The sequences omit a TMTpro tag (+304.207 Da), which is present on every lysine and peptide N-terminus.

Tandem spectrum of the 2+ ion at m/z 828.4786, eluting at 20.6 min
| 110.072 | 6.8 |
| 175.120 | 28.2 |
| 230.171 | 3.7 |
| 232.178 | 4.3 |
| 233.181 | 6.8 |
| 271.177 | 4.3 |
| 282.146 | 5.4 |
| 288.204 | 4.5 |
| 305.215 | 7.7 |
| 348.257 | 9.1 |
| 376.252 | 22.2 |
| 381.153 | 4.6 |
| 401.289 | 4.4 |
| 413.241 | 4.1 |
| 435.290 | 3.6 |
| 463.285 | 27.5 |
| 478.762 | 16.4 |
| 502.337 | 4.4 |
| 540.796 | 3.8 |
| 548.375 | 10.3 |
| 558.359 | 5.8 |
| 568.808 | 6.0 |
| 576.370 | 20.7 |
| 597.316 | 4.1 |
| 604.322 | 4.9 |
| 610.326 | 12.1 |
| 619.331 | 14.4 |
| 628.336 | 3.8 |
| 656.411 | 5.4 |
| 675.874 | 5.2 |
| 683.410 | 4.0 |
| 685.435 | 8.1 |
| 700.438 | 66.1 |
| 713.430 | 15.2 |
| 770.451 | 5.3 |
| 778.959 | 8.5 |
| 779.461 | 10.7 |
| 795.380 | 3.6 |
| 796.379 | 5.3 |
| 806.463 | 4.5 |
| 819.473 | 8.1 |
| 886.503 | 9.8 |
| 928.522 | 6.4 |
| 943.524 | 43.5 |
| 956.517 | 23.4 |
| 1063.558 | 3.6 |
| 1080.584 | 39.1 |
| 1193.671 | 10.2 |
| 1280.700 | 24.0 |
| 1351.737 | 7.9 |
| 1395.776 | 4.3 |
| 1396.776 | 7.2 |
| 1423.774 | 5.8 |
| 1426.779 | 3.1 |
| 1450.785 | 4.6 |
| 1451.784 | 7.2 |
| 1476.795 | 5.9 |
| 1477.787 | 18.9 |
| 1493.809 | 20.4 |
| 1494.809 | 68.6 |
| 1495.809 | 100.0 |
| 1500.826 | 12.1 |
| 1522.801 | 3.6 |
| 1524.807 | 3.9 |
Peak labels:
700.438	y6
943.524	y9
1080.584	y10
175.120	y1
463.285	b2
1280.700	y12
956.517	b7
376.252	b1
576.370	b3
478.762	b7(2+)
713.430	b4
619.331	b10-H2O(2+)
548.375	a3
1193.671	y11
886.503	y8
348.257	a1
819.473	p-H2O(2+)
685.435	a4
305.215	intact tag
110.072	H immonium
928.522	a7
568.808	b9-H2O(2+)
558.359	b3-H2O
770.451	b5
675.874	b11-H2O(2+)
381.153	internal-HGGE
288.204	y2
502.337	y4
401.289	y3
271.177	y2-NH3
413.241	internal-PTTI
683.410	y6-NH3
540.796	y10(2+)
628.336	b10(2+)
435.290	a2
1063.558	y10-NH3
Interpretation: ASLHGGEPTTIIR, 0.99
Modified residues: only the fixed ones | Theoretical neutral mass: 1654.9327 Da | Error: +6.0 ppm | Protein match: Nidogen-1 (Nid1, P10493) | Position in protein: 1003-1015 | Observed mass: 1654.943 Da | Residues the ladder does not order: G6-E7, P8-T9

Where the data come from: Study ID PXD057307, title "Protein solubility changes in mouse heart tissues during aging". Organism(s): Mus musculus. Recorded for this sample: material: heart tissue; fraction: 31. Proteins were cut into peptides with trypsin. Recorded with HCD fragmentation (instrument: Q Exactive HF).